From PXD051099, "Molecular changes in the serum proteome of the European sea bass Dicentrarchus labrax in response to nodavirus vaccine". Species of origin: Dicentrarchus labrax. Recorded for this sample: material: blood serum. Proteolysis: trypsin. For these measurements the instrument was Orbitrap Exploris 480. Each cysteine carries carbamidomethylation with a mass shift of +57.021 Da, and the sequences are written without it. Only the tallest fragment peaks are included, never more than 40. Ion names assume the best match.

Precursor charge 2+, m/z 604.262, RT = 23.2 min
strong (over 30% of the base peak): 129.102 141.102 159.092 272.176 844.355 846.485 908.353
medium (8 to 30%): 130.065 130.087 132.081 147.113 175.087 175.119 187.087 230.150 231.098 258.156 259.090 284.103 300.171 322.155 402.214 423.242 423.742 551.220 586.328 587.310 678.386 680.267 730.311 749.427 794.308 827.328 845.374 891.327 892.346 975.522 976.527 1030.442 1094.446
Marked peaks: y1+ at 175.119, y2+ at 322.155, y4+ at 551.220, y5+ at 680.267, y6+ at 794.308, y7+ at 908.353, y8+ at 1094.446, b2+ at 300.171, y2-CH4SO+ at 258.156, y6-CH4SO+ at 730.311, y7-CH4SO+ at 844.355, y7-NH3+ at 891.327, y8-CH4SO+ at 1030.442, a2+ at 272.176, imm(W) at 159.092
Best candidate: IWNNENDM[Oxidation]R, probability 99%
Theoretical neutral mass: 1206.5088 Da; Share of listed intensity explained: 45%; Bonds covered: 7 of 8; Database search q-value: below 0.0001; Protein: Lipocalin (LIPO, E6ZIH5); Residues: 106-114; Precursor neutral mass: 1206.509 Da; Residues the ladder does not order: N6-D7